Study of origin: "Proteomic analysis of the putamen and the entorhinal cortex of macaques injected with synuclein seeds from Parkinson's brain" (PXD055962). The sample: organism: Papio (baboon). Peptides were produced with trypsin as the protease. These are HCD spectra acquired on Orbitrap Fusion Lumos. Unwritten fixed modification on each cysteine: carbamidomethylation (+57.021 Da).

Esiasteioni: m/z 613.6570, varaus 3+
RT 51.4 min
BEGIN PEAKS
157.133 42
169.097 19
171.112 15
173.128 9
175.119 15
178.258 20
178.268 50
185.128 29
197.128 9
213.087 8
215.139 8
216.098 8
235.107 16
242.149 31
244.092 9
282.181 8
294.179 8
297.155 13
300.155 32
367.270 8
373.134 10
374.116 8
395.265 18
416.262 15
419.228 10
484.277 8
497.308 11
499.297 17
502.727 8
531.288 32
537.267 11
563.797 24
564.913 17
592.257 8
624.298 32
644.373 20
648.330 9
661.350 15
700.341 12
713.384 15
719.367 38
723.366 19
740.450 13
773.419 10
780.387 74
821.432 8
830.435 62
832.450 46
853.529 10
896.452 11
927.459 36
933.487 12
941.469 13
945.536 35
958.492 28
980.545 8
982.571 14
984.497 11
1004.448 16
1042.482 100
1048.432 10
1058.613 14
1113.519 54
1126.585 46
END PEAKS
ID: AVAIETQPAQGELDAVAR
P(correct): 0.99
Modified residues: none
Monoisotopic mass: 1837.9534 Da
Intensity explained: 28%
Bonds covered: 11 of 17
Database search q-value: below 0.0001
Protein match: Microtubule associated protein 6 (MAP6, A0A8I5NZJ8)
Residues: 65-82
Ion assignments:
830.44  y8
1126.59  y11
300.16  internal-GEL
531.29  y5
242.15  b3
958.49  y9
563.80  y11^2
644.37  y6
171.11  b2
713.38  b7
416.26  y4
175.12  y1
297.16  internal-QPA
941.47  y9-NH3
773.42  y7
484.28  b5
Likely interfering peptide: APILIATDVASR/2 at m/z 613.86, with b2 169.10, b3 282.18, b4 395.27, y6 648.33, y7 719.37, y8 832.45, y9 945.54, y10 1058.61